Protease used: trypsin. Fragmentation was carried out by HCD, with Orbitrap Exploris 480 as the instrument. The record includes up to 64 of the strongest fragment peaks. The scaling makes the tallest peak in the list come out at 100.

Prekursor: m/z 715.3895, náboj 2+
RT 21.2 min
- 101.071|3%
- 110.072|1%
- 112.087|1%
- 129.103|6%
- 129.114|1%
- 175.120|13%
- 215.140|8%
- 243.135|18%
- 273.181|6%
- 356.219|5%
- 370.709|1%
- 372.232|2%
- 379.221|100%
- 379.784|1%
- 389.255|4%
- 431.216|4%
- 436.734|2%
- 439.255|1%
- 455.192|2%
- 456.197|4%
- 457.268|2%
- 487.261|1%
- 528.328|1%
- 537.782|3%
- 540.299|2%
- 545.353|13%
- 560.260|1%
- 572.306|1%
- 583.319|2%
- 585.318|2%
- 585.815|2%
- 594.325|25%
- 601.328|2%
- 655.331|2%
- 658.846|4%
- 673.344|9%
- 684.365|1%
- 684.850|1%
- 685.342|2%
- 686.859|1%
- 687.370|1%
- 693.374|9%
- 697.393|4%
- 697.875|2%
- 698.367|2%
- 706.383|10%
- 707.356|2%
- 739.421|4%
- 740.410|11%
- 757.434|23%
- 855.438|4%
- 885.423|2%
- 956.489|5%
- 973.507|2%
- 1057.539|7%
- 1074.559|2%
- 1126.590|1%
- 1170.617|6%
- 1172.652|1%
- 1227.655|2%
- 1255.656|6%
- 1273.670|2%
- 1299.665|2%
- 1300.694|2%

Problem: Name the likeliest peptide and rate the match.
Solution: IELTTDPDRLTR
P(correct): 0.99

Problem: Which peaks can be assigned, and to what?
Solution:
112.087,imm R-17
129.114,imm R
175.120,y1
215.140,a2
243.135,b2
356.219,b3
370.709,y6-17^2
379.221,y6^2
389.255,y3
431.216,int LTTD
436.734,y7^2
439.255,b4-18
457.268,b4
487.261,y8^2
528.328,y4-17
537.782,y9^2
540.299,b5-18
545.353,y4
583.319,int PDRLT
585.318,y10-18^2
585.815,y10-17^2
594.325,y10^2
655.331,b6-18
658.846,y11^2
673.344,b6
706.383,parent-18^2
739.421,y6-18
740.410,y6-17
757.434,y6
855.438,y7-17
885.423,b8
956.489,y8-17
973.507,y8
1057.539,y9-17
1074.559,y9
1170.617,y10-17
1227.655,a11
1255.656,b11
1299.665,y11-17